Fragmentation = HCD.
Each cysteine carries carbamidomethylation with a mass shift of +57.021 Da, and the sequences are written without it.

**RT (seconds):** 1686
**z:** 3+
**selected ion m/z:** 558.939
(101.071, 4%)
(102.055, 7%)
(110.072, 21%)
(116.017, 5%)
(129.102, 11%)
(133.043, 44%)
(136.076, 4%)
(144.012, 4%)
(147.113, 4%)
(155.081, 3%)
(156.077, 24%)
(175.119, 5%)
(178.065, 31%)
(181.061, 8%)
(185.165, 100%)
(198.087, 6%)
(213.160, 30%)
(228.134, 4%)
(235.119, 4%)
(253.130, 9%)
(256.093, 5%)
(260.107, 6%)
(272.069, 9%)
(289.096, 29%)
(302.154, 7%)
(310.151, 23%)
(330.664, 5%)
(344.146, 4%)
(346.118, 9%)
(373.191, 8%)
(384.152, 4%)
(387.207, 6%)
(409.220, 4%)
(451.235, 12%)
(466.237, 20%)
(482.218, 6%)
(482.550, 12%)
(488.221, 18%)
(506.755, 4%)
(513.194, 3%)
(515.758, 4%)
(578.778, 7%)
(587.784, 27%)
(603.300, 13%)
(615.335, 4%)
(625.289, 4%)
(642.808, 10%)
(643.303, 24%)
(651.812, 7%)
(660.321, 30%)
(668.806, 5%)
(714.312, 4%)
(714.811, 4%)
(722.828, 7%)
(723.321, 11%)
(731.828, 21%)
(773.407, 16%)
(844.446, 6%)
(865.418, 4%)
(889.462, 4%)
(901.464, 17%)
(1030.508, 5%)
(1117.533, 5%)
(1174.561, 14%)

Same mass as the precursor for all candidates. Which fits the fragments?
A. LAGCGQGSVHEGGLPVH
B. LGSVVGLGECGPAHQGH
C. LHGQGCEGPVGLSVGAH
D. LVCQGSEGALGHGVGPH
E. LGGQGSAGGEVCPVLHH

D; LVCQGSEGALGHGVGPH. Matched b and y fragment ions: 1 for A, 1 for B, 2 for C, 23 for D and 3 for E.

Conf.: 0.99
Matched peaks: y(1) = 156.077; y(2) = 253.130; y(3) = 310.151; y(4) = 409.220; y(5) = 466.237; y(6) = 603.300; y(6)++ = 302.154; y(7) = 660.321; y(7)++ = 330.664; y(8) = 773.407; y(8)++ = 387.207; y(9) = 844.446; y(10) = 901.464; y(10)++ = 451.235; y(11) = 1030.508; y(11)++ = 515.758; y(12) = 1117.533; y(13) = 1174.561; y(13)++ = 587.784; y(14)++ = 651.812; y(15)++ = 731.828; y(15)+++ = 488.221; b(2) = 213.160; b(3) = 373.191; y(2)-H2O = 235.119; y(11)-H2O++ = 506.755; y(13)-H2O++ = 578.778; y(14)-H2O++ = 642.808; y(14)-NH3++ = 643.303; y(15)-H2O++ = 722.828; y(15)-NH3++ = 723.321; b(13)-NH3++ = 625.289; a(2) = 185.165; int. GP = 155.081; int. VC = 260.107; int. CQ = 289.096; int. CQG = 346.118; imm(Q) = 101.071; imm(E) = 102.055; imm(H) = 110.072; imm(C(cam)) = 133.043